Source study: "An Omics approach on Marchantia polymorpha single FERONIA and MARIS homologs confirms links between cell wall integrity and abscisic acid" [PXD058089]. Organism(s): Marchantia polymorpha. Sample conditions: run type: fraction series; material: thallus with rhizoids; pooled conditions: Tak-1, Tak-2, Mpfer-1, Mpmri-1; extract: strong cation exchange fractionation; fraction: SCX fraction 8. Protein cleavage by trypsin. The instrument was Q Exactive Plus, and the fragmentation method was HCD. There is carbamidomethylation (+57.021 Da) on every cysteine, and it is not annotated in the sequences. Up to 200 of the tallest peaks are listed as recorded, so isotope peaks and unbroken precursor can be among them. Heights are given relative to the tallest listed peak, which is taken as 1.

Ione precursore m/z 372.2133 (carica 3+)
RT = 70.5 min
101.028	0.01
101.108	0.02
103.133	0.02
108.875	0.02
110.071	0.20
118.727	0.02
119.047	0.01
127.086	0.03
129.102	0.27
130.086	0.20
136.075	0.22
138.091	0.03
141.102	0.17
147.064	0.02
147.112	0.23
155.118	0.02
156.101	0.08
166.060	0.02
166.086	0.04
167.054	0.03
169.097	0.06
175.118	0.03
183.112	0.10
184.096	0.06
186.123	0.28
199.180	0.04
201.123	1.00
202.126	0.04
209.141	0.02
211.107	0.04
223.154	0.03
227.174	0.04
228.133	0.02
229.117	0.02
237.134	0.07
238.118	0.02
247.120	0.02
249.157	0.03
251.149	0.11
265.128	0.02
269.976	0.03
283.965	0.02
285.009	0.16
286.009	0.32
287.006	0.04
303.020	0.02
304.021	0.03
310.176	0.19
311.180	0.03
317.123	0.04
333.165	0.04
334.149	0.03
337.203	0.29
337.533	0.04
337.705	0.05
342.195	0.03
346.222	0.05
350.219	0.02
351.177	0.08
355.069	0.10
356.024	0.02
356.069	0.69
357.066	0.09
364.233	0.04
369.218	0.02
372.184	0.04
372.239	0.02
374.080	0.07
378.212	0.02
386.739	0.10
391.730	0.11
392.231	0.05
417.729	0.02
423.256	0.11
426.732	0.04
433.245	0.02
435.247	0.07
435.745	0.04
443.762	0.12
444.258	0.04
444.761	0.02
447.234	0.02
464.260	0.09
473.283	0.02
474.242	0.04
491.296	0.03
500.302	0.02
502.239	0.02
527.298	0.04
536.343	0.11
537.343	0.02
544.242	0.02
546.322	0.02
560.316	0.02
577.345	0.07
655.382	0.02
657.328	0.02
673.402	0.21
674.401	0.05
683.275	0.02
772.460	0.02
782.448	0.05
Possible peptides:
1. DLNVHLLYK: confident
Calculated monoisotopic mass: 1113.6182 Da
Share of listed intensity explained: 53%
Bond coverage: 8 of 8
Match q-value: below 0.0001
Precursor neutral mass: 1113.618 Da
Ion assignments: K immonium at 101.108 | H immonium at 110.071 | y1-H2O at 129.102 | y1-NH3 at 130.086 | Y immonium at 136.075 | y1 at 147.112 | internal LL-CO at 199.180 | a2 at 201.123 | a2 M+1 at 202.126 | internal VH-CO at 209.141 | b2-H2O at 211.107 | internal HL-CO at 223.154 | internal LL at 227.174 | internal LN at 228.133 | b2 at 229.117 | internal VH at 237.134 | internal HL at 251.149 | y2 at 310.176 | y2 M+1 at 311.180 | y5++ at 337.203 | y5++ M+1 at 337.705 | internal VHL at 350.219 | internal NVH at 351.177 | internal HLL at 364.233 | y6++ at 386.739 | y3 at 423.256 | y7-NH3++ at 435.247 | y7-NH3++ M+1 at 435.745 | y7++ at 443.762 | internal LNVH at 464.260 | y8++ at 500.302 | internal HLLY at 527.298 | y4 at 536.343 | y4 M+1 at 537.343 | y5 at 673.402 | y5 M+1 at 674.401 | y6 at 772.460